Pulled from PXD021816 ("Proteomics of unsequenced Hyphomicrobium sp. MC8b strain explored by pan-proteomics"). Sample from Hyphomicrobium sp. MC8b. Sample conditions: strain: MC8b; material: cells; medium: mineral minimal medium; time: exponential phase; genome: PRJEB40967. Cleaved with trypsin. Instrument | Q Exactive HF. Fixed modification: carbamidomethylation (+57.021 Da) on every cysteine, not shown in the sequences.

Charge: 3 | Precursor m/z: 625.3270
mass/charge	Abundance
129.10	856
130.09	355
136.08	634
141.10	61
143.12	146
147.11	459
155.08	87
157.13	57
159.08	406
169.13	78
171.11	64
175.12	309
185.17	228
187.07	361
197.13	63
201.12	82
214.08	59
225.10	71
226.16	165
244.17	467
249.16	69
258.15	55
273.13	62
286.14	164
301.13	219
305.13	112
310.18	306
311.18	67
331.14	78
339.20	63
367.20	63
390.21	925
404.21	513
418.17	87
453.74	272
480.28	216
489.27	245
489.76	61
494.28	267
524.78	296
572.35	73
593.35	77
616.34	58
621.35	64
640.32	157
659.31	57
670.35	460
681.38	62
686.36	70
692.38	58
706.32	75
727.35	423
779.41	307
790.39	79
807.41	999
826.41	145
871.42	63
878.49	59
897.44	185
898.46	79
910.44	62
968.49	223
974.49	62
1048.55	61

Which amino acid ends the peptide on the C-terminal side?
Residue: lysine (K).

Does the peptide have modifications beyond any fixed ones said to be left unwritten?
No, there is none to report.

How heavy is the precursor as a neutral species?
1872.959 Da, from (m/z − 1.00728) × 3.

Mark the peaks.
  147.11 y1 +K
  310.18 y2 +Y
  480.28 y4 +GL
  640.32 y5 +C
  727.35 y6 +S
  826.41 y7 +V
  897.44 y8 +A
  968.49 y9 +A
  453.74 b8 2+
  489.27 b9 2+ +A
  1048.55 b10 +A
  524.78 b10 2+
  129.10 y1-H2O
  130.09 y1-NH3
  367.20 b4-H2O
  258.15 int. AVS
  331.14 int. CGL
  418.17 int. AVSC
  136.08 immonium Y

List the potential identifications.
DGVLRDHIAAVSCGLYK, near certain

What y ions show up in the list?
y1, y2, y4, y5, y6, y7, y8 and y9.

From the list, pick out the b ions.
b8, b9 and b10.

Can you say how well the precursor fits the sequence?
We calculate m/z 625.3245, so the error is +4.0 ppm.